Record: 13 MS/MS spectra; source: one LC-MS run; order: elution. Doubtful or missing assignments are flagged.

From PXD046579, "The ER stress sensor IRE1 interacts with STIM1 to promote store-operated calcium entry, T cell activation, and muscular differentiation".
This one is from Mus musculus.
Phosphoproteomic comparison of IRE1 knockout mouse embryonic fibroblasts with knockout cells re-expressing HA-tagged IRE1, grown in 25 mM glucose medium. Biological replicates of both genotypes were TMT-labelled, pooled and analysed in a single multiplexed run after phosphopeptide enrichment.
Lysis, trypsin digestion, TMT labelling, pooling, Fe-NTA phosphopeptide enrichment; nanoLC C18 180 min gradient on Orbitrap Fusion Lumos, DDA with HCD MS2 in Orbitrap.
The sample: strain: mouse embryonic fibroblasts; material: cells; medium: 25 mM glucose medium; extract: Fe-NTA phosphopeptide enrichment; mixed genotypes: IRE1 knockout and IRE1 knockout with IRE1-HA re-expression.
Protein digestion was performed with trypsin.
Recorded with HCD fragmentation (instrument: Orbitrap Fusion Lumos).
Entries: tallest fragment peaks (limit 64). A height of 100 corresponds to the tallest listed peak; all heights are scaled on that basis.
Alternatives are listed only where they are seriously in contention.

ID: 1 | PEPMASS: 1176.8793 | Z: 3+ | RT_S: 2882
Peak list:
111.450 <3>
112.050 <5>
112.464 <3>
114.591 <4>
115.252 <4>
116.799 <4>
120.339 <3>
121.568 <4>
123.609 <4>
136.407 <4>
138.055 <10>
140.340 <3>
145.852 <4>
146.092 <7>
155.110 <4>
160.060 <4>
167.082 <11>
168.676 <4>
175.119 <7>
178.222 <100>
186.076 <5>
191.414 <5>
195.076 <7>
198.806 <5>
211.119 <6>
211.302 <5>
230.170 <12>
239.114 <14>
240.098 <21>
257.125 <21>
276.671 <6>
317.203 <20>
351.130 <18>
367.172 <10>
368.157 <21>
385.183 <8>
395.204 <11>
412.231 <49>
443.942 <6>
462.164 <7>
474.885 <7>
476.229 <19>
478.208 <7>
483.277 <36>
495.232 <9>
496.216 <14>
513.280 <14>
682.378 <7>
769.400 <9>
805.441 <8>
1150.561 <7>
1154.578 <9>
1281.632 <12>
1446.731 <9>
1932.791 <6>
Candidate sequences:
- [+229.1629]-SPSPPQQQQQQQQQQQQQQQQQT[+79.9663]PGM[+15.9949]R (long shot, 35%)
- [+229.1629]-SPS[+79.9663]PPQQQQQQQQQQQQQQQQQTPGM[+15.9949]R (long shot, 20%)
The doubt is over which residue is modified.
Peak assignments (best match): 175.119 y1, 476.229 y4, 317.203 b1, 412.231 y4-CH4SO, 483.277 b3-H2O, 805.441 b6-H2O, 1446.731 b11-NH3, 230.170 cleaved tag

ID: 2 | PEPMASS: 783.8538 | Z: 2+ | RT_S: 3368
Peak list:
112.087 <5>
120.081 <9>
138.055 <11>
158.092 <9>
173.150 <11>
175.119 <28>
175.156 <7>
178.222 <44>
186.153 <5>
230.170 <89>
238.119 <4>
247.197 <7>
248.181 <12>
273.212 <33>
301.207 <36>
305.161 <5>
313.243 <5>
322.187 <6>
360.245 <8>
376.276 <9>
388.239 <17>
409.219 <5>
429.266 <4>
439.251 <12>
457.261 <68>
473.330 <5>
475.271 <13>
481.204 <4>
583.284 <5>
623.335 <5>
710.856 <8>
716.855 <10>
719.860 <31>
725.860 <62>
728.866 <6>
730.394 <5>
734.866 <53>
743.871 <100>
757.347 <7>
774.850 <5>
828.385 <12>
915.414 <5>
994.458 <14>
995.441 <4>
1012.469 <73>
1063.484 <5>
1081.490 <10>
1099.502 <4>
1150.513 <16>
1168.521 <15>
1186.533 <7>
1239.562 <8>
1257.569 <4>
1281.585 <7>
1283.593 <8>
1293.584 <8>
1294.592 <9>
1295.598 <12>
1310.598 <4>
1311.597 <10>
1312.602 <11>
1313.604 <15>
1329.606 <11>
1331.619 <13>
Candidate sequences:
- [+229.1629]-ASS[+79.9663]PSASSSSSFR (near certain, 98%)
Peak assignments: 175.119 y1, 322.187 y2, 409.219 y3, 583.284 y5, 757.347 y7, 828.385 y8, 915.414 y9, 1012.469 y10, 301.207 b1, 388.239 b2, 158.092 y1-NH3, 305.161 y2-NH3, 994.458 y10-H2O, 995.441 y10-NH3, 1081.490 y11-H3PO4, 1168.521 y12-H3PO4, 457.261 b3-H3PO4, 273.212 a1, 360.245 a2, 734.866 precursor-H3PO4^2, 774.850 precursor-H2O^2, 112.087 R-NH3 immonium, 120.081 F immonium, 230.170 cleaved tag

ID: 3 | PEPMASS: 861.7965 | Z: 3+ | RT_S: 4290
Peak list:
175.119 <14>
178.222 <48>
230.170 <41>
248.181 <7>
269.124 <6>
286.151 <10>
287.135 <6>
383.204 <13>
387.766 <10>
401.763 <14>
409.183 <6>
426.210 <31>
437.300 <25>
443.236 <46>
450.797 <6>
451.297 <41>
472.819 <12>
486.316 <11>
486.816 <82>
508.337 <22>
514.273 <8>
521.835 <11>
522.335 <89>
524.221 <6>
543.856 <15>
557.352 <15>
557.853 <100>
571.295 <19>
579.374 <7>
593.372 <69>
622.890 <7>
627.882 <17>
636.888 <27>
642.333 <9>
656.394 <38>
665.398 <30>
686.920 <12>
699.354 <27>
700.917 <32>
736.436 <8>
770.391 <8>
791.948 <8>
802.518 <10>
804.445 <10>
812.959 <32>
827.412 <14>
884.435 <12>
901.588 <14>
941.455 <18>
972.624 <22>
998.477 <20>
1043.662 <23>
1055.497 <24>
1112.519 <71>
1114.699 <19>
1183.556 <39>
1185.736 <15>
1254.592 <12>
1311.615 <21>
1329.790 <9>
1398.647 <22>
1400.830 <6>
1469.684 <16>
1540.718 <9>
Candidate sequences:
- [+229.1629]-GK[+229.1629]GTVAAAASGAAGGGGGGAGAGAPGGGR (near certain, 99%)
Peak assignments: 175.119 y1, 443.236 y5, 514.273 y6, 571.295 y7, 286.151 y7^2, 642.333 y8, 699.354 y9, 770.391 y10, 827.412 y11, 884.435 y12, 941.455 y13, 998.477 y14, 1055.497 y15, 1112.519 y16, 1183.556 y17, 1254.592 y18, 1311.615 y19, 1398.647 y20, 1469.684 y21, 1540.718 y22, 802.518 b4, 401.763 b4^2, 901.588 b5, 451.297 b5^2, 972.624 b6, 486.816 b6^2, 1043.662 b7, 522.335 b7^2, 1114.699 b8, 557.853 b8^2, 1185.736 b9, 593.372 b9^2, 636.888 b10^2, 1329.790 b11, 665.398 b11^2, 1400.830 b12, 700.917 b12^2, 736.436 b13^2, 426.210 y5-NH3, 627.882 b10-H2O^2, 656.394 b11-H2O^2, 812.959 b16-H2O^2, 269.124 int. PGGG, 287.135 int. AASG, 230.170 cleaved tag

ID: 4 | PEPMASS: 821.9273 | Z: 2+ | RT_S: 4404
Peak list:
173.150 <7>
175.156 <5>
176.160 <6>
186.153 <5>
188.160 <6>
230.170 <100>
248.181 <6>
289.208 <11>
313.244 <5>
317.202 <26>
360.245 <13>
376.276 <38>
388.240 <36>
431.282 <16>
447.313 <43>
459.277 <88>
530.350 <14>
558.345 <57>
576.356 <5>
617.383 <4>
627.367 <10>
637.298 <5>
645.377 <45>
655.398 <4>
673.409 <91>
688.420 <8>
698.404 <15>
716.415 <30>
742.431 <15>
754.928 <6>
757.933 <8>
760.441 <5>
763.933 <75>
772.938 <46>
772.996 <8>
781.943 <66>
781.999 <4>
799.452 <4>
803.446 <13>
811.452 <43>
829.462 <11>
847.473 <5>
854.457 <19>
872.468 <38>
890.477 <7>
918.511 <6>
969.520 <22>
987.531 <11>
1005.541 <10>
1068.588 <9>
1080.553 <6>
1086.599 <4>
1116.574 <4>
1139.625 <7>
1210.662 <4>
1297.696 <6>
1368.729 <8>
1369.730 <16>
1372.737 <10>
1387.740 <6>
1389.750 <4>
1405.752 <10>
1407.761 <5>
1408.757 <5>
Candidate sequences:
- [+229.1629]-SAAVSASS[+79.9663]PEAK[+229.1629] (near certain, 98%)
Peak assignments: 376.276 y1, 447.313 y2, 576.356 y3, 673.409 y4, 317.202 b1, 388.240 b2, 459.277 b3, 558.345 b4, 645.377 b5, 716.415 b6, 803.446 b7, 655.398 y4-H2O, 742.431 y5-H3PO4, 829.462 y6-H3PO4, 987.531 y8-H3PO4, 1086.599 y9-H3PO4, 627.367 b5-H2O, 698.404 b6-H2O, 872.468 b8-H3PO4, 969.520 b9-H3PO4, 289.208 a1, 360.245 a2, 431.282 a3, 530.350 a4, 617.383 a5, 688.420 a6, 772.938 precursor-H3PO4^2, 230.170 cleaved tag

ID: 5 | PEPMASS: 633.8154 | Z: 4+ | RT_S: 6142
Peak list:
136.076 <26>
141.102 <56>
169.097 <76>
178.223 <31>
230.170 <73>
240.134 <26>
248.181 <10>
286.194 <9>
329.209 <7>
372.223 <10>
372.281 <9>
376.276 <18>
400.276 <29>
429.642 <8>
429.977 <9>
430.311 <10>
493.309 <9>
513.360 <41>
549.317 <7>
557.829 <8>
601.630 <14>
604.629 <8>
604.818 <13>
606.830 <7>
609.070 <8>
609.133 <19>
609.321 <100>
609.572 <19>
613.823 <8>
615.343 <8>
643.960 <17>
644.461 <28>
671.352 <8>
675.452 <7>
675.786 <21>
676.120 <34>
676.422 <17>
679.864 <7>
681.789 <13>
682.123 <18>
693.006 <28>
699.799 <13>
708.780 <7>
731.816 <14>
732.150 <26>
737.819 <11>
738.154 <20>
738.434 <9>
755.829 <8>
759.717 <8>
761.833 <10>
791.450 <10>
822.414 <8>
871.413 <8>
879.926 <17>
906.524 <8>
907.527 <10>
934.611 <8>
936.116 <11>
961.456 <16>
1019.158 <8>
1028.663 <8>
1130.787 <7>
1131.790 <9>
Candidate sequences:
- [+229.1629]-GLLYDS[+79.9663]SEEDEERPARK[+229.1629] (toss-up, 55%)
- [+229.1629]-GLLYDSS[+79.9663]EEDEERPARK[+229.1629] (toss-up, 45%)
The doubt is over which residue is modified.
Peak assignments (best match): 376.276 y1, 286.194 y5^3, 493.309 y6^2, 329.209 y6^3, 557.829 y7^2, 372.223 y7^3, 615.343 y8^2, 679.864 y9^2, 400.276 b2, 513.360 b3, 676.422 b4, 791.450 b5, 549.317 y7-NH3^2, 606.830 y8-NH3^2, 671.352 y9-NH3^2, 822.414 y12-H3PO4^2, 879.926 y13-H3PO4^2, 961.456 y14-H3PO4^2, 372.281 a2, 609.321 precursor-H3PO4^4, 136.076 Y immonium, 230.170 cleaved tag, 609.572 precursor-H3PO4^4 M+1

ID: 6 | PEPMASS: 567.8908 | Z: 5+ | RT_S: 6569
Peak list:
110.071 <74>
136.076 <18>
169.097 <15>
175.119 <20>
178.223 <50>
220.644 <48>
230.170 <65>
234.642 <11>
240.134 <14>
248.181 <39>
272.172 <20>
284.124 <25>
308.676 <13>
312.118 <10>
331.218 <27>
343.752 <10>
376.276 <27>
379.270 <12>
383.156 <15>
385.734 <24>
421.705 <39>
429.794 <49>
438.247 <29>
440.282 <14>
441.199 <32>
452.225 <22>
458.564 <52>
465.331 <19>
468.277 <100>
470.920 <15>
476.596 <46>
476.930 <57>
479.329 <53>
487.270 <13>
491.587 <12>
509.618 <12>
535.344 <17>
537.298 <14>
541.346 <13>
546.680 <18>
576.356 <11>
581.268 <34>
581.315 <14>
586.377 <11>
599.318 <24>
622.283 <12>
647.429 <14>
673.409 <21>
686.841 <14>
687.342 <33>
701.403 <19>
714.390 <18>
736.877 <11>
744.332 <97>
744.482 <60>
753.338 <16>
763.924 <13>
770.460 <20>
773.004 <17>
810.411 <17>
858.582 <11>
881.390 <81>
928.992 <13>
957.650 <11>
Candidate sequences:
- [+229.1629]-THMQDLK[+229.1629]DVTNNVHYENYR (near certain, 99%)
Peak assignments: 175.119 y1, 452.225 y3, 581.268 y4, 744.332 y5, 881.390 y6, 441.199 y6^2, 331.218 b1, 468.277 b2, 234.642 b2^2, 599.318 b3, 421.705 b5^2, 714.390 b8^2, 476.596 b8^3, 763.924 b9^2, 509.618 b9^3, 581.315 b11^3, 753.338 y12-H2O^2, 440.282 a2, 586.377 int. DLK[+229.1629], 673.409 int. K[+229.1629]DVT, 701.403 int. DLK[+229.1629]D, 110.071 H immonium, 136.076 Y immonium, 230.170 cleaved tag, 476.930 b8^3 M+1

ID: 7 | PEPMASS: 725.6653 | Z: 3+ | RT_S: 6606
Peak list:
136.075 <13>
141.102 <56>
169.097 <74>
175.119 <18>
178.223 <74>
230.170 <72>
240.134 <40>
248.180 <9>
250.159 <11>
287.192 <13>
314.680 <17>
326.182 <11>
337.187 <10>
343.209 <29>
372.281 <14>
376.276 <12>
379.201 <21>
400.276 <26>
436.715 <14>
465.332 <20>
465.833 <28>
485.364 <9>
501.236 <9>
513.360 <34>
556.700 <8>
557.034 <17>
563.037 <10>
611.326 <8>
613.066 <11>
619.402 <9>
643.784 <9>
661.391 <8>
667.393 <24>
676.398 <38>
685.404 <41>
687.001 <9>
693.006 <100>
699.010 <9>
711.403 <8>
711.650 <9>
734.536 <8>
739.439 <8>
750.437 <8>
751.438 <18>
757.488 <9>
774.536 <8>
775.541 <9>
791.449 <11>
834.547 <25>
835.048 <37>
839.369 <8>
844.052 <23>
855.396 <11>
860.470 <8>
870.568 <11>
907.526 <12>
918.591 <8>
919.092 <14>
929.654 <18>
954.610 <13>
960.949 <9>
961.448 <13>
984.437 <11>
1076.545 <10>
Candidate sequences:
- [+229.1629]-GLLYDS[+79.9663]SEEDEERPAR (likely, 80%)
- [+229.1629]-GLLYDSS[+79.9663]EEDEERPAR (long shot, 20%)
The doubt is over which residue is modified.
Peak assignments (best match): 175.119 y1, 343.209 y3, 250.159 y4^2, 314.680 y5^2, 379.201 y6^2, 436.715 y7^2, 501.236 y8^2, 287.192 b1, 400.276 b2, 513.360 b3, 791.449 b5, 326.182 y3-NH3, 611.326 y5-NH3, 855.396 y7-NH3, 984.437 y8-NH3, 643.784 y11-H3PO4^2, 839.369 y14-H3PO4^2, 860.470 b6-H3PO4, 1076.545 b8-H3PO4, 372.281 a2, 485.364 a3, 693.006 precursor-H3PO4^3, 136.075 Y immonium, 230.170 cleaved tag

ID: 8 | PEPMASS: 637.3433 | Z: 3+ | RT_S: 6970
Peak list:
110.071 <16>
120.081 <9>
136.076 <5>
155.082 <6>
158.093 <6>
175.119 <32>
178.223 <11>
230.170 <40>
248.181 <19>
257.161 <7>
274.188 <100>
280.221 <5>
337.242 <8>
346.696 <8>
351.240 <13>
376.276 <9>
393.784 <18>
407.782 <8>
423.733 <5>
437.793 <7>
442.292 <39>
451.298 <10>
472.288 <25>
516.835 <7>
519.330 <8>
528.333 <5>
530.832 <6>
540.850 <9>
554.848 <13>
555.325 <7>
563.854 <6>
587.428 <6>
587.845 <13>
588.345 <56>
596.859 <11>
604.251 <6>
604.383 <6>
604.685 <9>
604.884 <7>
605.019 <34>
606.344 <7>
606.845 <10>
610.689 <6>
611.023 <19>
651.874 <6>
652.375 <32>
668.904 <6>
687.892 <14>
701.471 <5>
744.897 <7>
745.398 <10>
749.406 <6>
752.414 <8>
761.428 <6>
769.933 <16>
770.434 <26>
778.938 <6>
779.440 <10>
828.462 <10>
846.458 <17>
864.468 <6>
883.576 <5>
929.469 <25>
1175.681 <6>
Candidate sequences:
- [+229.1629]-K[+229.1629]NLS[+79.9663]PGAVESDVR (near certain, 99%)
Peak assignments: 175.119 y1, 274.188 y2, 929.469 y9, 587.428 b1, 701.471 b2, 351.240 b2^2, 407.782 b3^2, 158.093 y1-NH3, 257.161 y2-NH3, 883.576 b4-H3PO4, 442.292 b4-H3PO4^2, 519.330 b6-H3PO4^2, 554.848 b7-H3PO4^2, 604.383 b8-H3PO4^2, 668.904 b9-H3PO4^2, 769.933 b11-H3PO4^2, 604.685 precursor-H3PO4^3, 230.170 cleaved tag, 604.884 b8-H3PO4^2 M+1, 770.434 b11-H3PO4^2 M+1

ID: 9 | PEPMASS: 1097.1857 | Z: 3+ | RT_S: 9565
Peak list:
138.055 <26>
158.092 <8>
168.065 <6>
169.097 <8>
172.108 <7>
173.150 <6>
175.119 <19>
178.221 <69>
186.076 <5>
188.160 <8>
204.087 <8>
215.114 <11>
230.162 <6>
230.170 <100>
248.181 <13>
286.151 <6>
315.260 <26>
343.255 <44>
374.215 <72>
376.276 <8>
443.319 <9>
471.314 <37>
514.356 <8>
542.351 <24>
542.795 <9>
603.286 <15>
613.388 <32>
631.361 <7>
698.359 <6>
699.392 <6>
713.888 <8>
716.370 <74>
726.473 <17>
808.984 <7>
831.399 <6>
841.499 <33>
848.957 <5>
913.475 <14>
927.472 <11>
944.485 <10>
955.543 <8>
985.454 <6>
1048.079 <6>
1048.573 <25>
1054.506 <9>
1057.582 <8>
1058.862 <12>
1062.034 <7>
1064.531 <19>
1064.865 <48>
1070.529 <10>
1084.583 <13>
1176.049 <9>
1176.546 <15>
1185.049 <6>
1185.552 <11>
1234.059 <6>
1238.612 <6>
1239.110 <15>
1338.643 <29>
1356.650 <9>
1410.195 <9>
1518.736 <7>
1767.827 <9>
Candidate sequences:
- [+229.1629]-LQAALDNEAGGRPAMEPGNGS[+79.9663]LDLGGDAAGR (near certain, 99%)
Peak assignments: 175.119 y1, 374.215 y4, 603.286 y7, 716.370 y8, 831.399 y9, 944.485 y10, 343.255 b1, 471.314 b2, 542.351 b3, 613.388 b4, 726.473 b5, 841.499 b6, 955.543 b7, 1084.583 b8, 927.472 b16^2, 158.092 y1-NH3, 215.114 y2-NH3, 286.151 y3-NH3, 698.359 y8-H2O, 1070.529 y12-H3PO4, 1338.643 y15-H3PO4, 1054.506 y23-H3PO4^2, 1176.049 y25-H3PO4^2, 1238.612 b23-H3PO4^2, 315.260 a1, 443.319 a2, 514.356 a3, 1064.531 precursor-H3PO4^3, 169.097 int. PA, 230.170 cleaved tag, 1064.865 precursor-H3PO4^3 M+1, 1176.546 y25-H3PO4^2 M+1, 1239.110 b23-H3PO4^2 M+1

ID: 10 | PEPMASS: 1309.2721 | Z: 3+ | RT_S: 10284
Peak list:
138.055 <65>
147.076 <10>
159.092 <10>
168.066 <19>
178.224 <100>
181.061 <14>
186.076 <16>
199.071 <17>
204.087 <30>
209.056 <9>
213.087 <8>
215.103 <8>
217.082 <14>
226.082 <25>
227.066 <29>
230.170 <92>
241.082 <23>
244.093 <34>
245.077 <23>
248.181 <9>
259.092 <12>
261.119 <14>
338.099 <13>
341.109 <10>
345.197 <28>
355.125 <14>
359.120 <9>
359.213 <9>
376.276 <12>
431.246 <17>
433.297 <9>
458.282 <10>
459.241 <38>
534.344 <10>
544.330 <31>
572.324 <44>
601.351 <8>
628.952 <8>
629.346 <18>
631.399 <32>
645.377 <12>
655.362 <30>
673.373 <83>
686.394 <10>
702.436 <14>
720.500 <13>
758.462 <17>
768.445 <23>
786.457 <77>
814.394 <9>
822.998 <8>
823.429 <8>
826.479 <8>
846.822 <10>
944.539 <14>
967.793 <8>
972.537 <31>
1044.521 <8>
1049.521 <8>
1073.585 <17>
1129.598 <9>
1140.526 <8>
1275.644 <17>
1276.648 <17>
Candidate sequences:
- [+229.1629]-DNLTLWTSDM[+15.9949]QGDGEEQNK[+229.1629]EALQDVEDENQ (very likely, 90%)
Peak assignments: 147.076 y1, 261.119 y2, 345.197 b1, 459.241 b2, 572.324 b3, 673.373 b4, 786.457 b5, 972.537 b6, 1073.585 b7, 1275.644 b9, 244.093 y2-NH3, 655.362 b4-H2O, 768.445 b5-H2O, 431.246 a2, 544.330 a3, 645.377 a4, 758.462 a5, 944.539 a6, 341.109 int. DEN-H2O, 359.120 int. DEN, 601.351 int. NK[+229.1629]E, 159.092 W immonium, 230.170 cleaved tag, 1276.648 b9 M+1

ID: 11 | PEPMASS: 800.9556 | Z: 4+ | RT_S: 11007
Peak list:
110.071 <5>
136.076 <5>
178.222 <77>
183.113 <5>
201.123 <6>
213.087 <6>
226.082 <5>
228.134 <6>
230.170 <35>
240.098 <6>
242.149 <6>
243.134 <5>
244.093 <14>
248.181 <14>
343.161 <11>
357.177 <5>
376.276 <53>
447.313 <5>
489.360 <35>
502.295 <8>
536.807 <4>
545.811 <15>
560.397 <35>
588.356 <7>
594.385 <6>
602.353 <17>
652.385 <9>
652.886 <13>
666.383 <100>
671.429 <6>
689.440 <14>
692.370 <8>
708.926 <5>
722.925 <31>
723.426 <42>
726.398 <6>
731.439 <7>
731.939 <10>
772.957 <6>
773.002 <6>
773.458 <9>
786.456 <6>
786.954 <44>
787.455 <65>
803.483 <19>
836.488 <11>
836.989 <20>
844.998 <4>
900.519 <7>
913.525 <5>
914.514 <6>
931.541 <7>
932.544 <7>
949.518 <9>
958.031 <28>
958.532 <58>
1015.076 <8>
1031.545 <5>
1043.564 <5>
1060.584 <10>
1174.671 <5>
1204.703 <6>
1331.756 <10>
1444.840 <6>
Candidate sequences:
- [+229.1629]-ASK[+229.1629]EESLQIQVQDILEQNEALK[+229.1629] (near certain, 99%)
Peak assignments: 376.276 y1, 489.360 y2, 560.397 y3, 689.440 y4, 803.483 y5, 931.541 y6, 1060.584 y7, 502.295 b5^2, 545.811 b6^2, 602.353 b7^2, 1331.756 b8, 666.383 b8^2, 1444.840 b9, 722.925 b9^2, 786.954 b10^2, 836.488 b11^2, 900.519 b12^2, 958.031 b13^2, 671.429 y4-H2O, 786.456 y5-NH3, 913.525 y6-H2O, 914.514 y6-NH3, 1043.564 y7-NH3, 536.807 b6-H2O^2, 949.518 b13-NH3^2, 183.113 int. SL-H2O, 201.123 int. SL, 228.134 int. QV, 242.149 int. LQ, 243.134 int. LE, 244.093 int. QD, 343.161 int. VQD, 357.177 int. QDI, 230.170 cleaved tag, 723.426 b9^2 M+1, 787.455 b10^2 M+1, 836.989 b11^2 M+1, 932.544 y6 M+1, 958.532 b13^2 M+1

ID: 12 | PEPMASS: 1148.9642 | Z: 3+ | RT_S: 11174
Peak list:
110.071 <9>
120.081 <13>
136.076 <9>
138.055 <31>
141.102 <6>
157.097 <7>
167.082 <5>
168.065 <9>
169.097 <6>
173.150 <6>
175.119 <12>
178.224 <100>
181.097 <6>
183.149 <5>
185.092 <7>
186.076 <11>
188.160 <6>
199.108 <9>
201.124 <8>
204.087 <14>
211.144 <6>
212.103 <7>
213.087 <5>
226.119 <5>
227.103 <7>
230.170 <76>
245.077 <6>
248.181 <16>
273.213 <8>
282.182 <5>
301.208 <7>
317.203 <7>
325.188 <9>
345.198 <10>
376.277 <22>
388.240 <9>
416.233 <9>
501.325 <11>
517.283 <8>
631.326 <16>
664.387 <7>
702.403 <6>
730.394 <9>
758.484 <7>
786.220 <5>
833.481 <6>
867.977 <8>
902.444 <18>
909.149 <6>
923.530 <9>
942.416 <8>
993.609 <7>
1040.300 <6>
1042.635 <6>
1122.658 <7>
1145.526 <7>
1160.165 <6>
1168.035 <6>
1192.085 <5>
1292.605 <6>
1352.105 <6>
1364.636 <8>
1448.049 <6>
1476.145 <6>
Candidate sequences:
- [+229.1629]-DATNVGDEGGFAPNILENK[+229.1629]EALELLK[+229.1629] (very likely, 90%)
Peak assignments: 376.277 y1, 758.484 y9^2, 345.198 b1, 416.233 b2, 517.283 b3, 631.326 b4, 730.394 b5, 902.444 b7, 1145.526 b10, 1292.605 b11, 317.203 a1, 388.240 a2, 702.403 a5, 325.188 int. PNI, 120.081 F immonium, 230.170 cleaved tag

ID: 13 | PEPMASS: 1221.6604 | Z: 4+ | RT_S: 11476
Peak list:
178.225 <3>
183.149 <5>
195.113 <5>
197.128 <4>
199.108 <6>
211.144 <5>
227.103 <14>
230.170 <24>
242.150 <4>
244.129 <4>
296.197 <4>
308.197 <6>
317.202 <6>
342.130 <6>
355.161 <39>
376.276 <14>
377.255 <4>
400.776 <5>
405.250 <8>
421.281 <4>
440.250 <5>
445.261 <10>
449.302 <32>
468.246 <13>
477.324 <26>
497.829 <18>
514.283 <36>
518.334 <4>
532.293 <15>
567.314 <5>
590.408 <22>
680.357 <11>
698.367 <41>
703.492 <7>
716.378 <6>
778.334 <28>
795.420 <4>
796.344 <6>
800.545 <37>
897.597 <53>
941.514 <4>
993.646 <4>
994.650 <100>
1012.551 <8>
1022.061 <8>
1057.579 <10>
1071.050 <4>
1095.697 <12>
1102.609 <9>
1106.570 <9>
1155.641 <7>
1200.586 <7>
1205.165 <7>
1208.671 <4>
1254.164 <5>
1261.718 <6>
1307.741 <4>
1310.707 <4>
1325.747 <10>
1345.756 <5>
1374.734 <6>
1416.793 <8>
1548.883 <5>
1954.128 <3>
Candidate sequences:
- [+229.1629]-SQSPS[+79.9663]PPPLPEDLEK[+229.1629]APVVLQPEQIVSEEETPPPLLTK[+229.1629] (toss-up, 60%)
- [+229.1629]-SQS[+79.9663]PSPPPLPEDLEK[+229.1629]APVVLQPEQIVSEEETPPPLLTK[+229.1629] (toss-up, 40%)
The doubt is over which residue is modified.
Peak assignments (best match): 376.276 y1, 477.324 y2, 590.408 y3, 703.492 y4, 800.545 y5, 400.776 y5^2, 897.597 y6, 449.302 y6^2, 994.650 y7, 497.829 y7^2, 1095.697 y8, 317.202 b1, 445.261 b2, 532.293 b3, 796.344 b5, 1200.586 b9, 1071.050 b15^2, 1106.570 b16^2, 1254.164 b19^2, 1310.707 b20^2, 1374.734 b21^2, 514.283 b3-H2O, 698.367 b5-H3PO4, 778.334 b5-H2O, 795.420 b6-H3PO4, 1102.609 b9-H3PO4, 1022.061 b15-H3PO4^2, 1057.579 b16-H3PO4^2, 1155.641 b18-H3PO4^2, 1205.165 b19-H3PO4^2, 1261.718 b20-H3PO4^2, 1325.747 b21-H3PO4^2, 183.149 int. PL-CO, 195.113 int. PP, 197.128 int. PV, 199.108 int. TP, 211.144 int. PL, 227.103 int. PE, 242.150 int. LQ, 296.197 int. PVV, 308.197 int. PPL, 342.130 int. PED, 355.161 int. QPE, 405.250 int. PPPL, 421.281 int. PPLL, 468.246 int. LQPE, 518.334 int. PPPLL, 567.314 int. PEQIV, 941.514 int. PEDLEK[+229.1629], 230.170 cleaved tag